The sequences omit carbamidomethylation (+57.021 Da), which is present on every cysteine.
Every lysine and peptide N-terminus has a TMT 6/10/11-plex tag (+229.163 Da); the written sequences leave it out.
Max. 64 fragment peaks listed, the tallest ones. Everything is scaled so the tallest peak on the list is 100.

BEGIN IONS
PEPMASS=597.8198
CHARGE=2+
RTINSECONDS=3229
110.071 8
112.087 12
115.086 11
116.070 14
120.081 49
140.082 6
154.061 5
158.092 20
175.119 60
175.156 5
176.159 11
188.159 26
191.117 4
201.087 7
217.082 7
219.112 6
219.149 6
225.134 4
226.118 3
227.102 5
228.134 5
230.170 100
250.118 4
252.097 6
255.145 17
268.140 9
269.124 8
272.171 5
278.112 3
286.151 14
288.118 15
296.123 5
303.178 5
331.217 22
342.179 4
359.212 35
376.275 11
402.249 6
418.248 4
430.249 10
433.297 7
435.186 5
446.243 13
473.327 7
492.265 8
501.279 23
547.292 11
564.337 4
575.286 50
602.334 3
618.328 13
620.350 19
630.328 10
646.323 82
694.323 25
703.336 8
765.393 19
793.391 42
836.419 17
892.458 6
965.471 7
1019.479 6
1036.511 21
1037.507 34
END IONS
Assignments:
tag ion 230.170
b4 646.323
y1 175.119
b3 575.286
immonium F 120.081
b5 793.391
b1 359.212
a1 331.217
y1-NH3 158.092
a5 765.393
y5 620.350
y7 836.419
int(SEA) 288.118
y2-NH3 286.151
a4 618.328
b2 446.243
immonium R-NH3 112.087
a3 547.292
int(SE) 217.082
int(EA) 201.087
y3 402.249
b6 892.458
int(AF) 219.112
int(VQ) 228.134
int(SEAF) 435.186
y2 303.178
int(AF-CO) 191.117
a2 418.248
Putative peptide: ESEAFVQR
Posterior probability: 0.99
Precursor mass error: +0.6 ppm; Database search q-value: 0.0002; Protein: Mitochondrial import inner membrane translocase subunit Tim29 (TIMM29, Q9BSF4); Organism: Homo sapiens; Neutral mass: 1193.625 Da; Stretches of unproven order: none

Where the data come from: Taxonomy: Homo sapiens. Sample conditions: strain: KKU-213; material: biliary tract cancer cells; extract: whole proteome. The digest was prepared with trypsin. For these measurements the instrument was Q Exactive.